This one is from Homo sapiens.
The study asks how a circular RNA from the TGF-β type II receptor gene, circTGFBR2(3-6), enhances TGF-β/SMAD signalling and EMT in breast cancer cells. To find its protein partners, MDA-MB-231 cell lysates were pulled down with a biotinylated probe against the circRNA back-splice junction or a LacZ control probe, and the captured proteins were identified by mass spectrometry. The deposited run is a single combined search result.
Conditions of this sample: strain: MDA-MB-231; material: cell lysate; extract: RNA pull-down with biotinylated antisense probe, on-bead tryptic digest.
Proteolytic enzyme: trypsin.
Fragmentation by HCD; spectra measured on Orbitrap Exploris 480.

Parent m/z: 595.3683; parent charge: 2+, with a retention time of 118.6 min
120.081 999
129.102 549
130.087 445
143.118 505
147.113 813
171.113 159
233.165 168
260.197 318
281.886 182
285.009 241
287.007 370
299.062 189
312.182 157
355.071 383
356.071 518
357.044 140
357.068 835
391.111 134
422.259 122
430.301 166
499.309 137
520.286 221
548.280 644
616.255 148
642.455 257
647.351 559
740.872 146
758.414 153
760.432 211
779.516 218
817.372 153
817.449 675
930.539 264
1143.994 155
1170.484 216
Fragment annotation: y1 +K (147.11), y2 +L (260.20), y4 +GI (430.30), y6 +VL (642.46), y7 +H (779.52), b5 (548.28), b6 +V (647.35), b7 +L (760.43), b8 +G (817.45), b9 +I (930.54), y1-H2O (129.10), y1-NH3 (130.09), a5 (520.29)
Candidate: (-17.03)-QSVLHVLGILK
Posterior probability: 0.99
Molecular formula: C56H96N14O14
Error: -0.8 ppm
Matched intensity: 46%
Bonds covered: 7 of 10
Protein match: NFX1-type zinc finger-containing protein 1 (ZNFX1, Q9P2E3)
Location: 202-212
Organism: Homo sapiens
Observed mass: 1188.722 Da
Order taken from the database: Q1-L4